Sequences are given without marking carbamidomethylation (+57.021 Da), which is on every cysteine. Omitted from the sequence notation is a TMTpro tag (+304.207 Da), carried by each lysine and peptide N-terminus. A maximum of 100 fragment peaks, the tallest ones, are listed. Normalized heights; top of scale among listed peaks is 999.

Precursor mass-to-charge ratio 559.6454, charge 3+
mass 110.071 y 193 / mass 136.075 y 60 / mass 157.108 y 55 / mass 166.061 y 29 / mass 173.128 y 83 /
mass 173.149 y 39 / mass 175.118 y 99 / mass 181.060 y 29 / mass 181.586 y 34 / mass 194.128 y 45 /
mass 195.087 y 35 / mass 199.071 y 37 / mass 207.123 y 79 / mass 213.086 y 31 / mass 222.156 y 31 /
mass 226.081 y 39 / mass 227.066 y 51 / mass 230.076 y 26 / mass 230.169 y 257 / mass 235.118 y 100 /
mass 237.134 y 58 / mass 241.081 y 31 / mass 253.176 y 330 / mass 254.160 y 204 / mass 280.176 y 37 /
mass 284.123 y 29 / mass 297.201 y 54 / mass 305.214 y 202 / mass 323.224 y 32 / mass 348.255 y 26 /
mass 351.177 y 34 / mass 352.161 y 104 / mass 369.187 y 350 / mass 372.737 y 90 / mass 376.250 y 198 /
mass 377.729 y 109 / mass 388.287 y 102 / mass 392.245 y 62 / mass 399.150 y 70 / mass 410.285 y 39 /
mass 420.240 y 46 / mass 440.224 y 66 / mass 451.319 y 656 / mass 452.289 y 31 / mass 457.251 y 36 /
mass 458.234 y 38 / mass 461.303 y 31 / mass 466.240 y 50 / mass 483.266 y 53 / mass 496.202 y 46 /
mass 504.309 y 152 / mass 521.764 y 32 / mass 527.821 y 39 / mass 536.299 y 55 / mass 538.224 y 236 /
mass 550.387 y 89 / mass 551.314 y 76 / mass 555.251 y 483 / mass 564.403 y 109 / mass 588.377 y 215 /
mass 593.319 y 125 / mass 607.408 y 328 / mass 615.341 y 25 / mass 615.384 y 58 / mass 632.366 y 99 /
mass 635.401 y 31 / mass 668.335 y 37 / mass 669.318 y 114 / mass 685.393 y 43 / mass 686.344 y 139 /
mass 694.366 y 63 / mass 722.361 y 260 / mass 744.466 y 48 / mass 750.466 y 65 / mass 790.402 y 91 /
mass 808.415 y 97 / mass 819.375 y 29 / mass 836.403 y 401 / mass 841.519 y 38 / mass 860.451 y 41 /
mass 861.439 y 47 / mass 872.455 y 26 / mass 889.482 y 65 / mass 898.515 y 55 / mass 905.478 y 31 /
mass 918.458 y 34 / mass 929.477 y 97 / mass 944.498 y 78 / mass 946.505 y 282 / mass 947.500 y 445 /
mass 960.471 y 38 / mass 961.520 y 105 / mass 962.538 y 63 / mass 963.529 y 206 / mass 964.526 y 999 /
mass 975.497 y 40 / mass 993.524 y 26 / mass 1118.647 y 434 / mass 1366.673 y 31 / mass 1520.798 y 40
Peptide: SSGGENPHGVK (confidence 0.99)
Mods: only the fixed ones; Matched intensity: 24%; Bonds covered: 9 of 10; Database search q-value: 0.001; Source protein: Prolyl 3-hydroxylase 2 (P3h2, Q8CG71); Species: Mus musculus; Peptide ends: one end was not made by the enzyme; Residues whose order the peaks leave open: S2-G3
What each peak is:
- 110.071: immonium H
- 305.214: whole tag
- 372.737: y(4)^2
- 392.245: b(1)
- 451.319: y(1)
- 536.299: b(3)
- 550.387: y(2)
- 593.319: b(4)
- 607.408: y(3)
- 694.366: a(5)
- 722.361: b(5)
- 744.466: y(4)
- 808.415: a(6)
- 819.375: b(6)-NH3
- 836.403: b(6)
- 841.519: y(5)

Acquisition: The sample analysed here came from Mus musculus. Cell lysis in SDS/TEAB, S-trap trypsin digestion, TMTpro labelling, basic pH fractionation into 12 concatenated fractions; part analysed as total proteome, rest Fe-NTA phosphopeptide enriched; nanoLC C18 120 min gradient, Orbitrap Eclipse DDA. The proteins were cleaved with trypsin.